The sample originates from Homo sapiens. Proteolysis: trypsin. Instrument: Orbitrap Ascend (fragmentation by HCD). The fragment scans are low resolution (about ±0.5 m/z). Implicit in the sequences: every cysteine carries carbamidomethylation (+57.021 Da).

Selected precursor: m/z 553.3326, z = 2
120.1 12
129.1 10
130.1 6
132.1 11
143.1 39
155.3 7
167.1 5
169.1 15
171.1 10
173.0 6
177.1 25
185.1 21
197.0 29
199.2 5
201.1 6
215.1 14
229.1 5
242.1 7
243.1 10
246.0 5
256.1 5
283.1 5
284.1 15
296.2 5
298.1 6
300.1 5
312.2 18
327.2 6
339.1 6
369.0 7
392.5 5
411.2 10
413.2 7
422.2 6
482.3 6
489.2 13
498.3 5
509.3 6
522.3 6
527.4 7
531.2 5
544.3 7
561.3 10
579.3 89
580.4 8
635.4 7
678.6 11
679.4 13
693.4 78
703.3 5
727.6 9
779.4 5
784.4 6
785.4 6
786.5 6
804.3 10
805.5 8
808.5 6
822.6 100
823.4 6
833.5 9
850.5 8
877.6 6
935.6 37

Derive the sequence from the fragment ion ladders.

The precursor sits at m/z 553.3326 with charge 2+, so the neutral mass is 1104.651 Da.

y-ion ladder, read starting at the C-terminus, from H2O plus a proton (19.018):
y(n) 185.1: +166.1 = a gap (residues unknown)
y(n) 298.1: +113.0 = L/I
y(n) 411.2: +113.1 = L/I
y(n) 482.3: +71.1 = A
y(n) 579.3: +97.0 = P
y(n) 693.4: +114.1 = N
y(n) 822.6: +129.2 = E
y(n) 935.6: +113.0 = L/I
From the end of the y ladder to the whole peptide (MH+): 170.1 = possibly A + V, or G + L/I

b series, N-terminal residue first, counted from a proton (1.007):
b2 171.1: +170.1 = possibly A + V, or G + L/I
b3 284.1: +113.0 = L/I
b4 413.2: +129.1 = E
b5 527.4: +114.2 = N
b(n) 808.5: +281.1 = a gap (residues unknown)
From the final b ion to the full peptide (MH+, water subtracted): 279.1 = a gap (residues unknown)

Partial sequence: {170.1}LENPALL{166.1}. Read L as L or I.

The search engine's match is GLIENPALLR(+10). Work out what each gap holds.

- GL: calculated 170.106, observed 170.1
- R(+10): calculated 166.109, observed 166.1
Calculated mass 1104.653 Da; observed 1104.651 Da.

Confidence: 99%
Explained peaks: 822.6 -> y7, 579.3 -> y5, 693.4 -> y6, 143.1 -> a2, 935.6 -> y8, 185.1 -> y1, 284.1 -> b3, 804.3 -> y7-18, 411.2 -> y3, 171.1 -> b2, 561.3 -> y5-18, 580.4 -> y5 isotope, 413.2 -> b4, 544.3 -> precursor-18^2, 527.4 -> b5, 482.3 -> y4, 298.1 -> y2, 509.3 -> b5-18, 823.4 -> y7 isotope, 808.5 -> b8, 167.1 -> y1-18